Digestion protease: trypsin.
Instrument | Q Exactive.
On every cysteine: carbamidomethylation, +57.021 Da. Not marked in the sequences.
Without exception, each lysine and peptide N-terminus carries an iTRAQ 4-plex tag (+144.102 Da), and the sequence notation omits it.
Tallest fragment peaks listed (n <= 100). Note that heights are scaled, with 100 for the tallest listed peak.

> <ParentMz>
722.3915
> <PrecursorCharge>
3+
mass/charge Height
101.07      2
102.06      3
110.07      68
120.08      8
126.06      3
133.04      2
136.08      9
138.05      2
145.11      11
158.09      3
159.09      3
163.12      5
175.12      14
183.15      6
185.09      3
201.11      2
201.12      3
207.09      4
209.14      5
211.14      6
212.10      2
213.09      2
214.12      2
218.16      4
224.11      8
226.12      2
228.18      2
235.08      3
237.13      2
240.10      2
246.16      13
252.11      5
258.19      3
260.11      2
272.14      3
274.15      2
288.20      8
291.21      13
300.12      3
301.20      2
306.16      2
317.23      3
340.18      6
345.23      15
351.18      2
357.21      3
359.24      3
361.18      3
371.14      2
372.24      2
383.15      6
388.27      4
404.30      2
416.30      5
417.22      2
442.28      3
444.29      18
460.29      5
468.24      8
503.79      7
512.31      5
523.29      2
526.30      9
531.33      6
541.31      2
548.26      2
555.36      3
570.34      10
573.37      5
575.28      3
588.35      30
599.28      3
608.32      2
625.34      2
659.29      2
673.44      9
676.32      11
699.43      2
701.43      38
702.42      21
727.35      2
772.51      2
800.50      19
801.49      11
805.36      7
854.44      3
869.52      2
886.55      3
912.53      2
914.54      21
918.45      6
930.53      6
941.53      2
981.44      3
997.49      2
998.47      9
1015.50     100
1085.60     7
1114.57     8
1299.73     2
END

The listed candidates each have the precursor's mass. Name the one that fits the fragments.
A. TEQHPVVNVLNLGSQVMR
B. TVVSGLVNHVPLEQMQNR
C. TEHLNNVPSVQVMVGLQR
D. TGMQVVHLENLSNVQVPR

Answer: B (TVVSGLVNHVPLEQMQNR). Looking at matched b and y ions, we get 3 for A, 17 for B, 4 for C and 3 for D.

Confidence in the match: 99%
Fragment annotation:
101.07: imm(Q)
102.06: imm(E)
110.07: imm(H)
145.11: cleaved tag
158.09: y(1)-NH3
175.12: y(1)
183.15: int(PL-CO)
209.14: int(HV-CO)
211.14: int(PL)
214.12: int(VN)
218.16: a(1)
224.11: int(NH-CO)
237.13: int(HV)
246.16: b(1)
252.11: int(NH)
260.11: int(QM)
272.14: y(2)-NH3
317.23: a(2)
340.18: int(PLE)
345.23: b(2)
351.18: int(VNH)
357.21: int(VSGL)
416.30: a(3)
417.22: y(3)
444.29: b(3)
468.24: int(PLEQ)
526.30: b(9)++
531.33: b(4)
548.26: y(4)
570.34: b(5)-H2O
588.35: b(5)
599.28: int(PLEQM)
659.29: y(5)-NH3
673.44: a(6)
676.32: y(5)
701.43: b(6)
727.35: int(PLEQMQ)
772.51: a(7)
800.50: b(7)
805.36: y(6)
914.54: b(8)
918.45: y(7)
997.49: y(8)-H2O
998.47: y(8)-NH3
1015.50: y(8)
1114.57: y(9)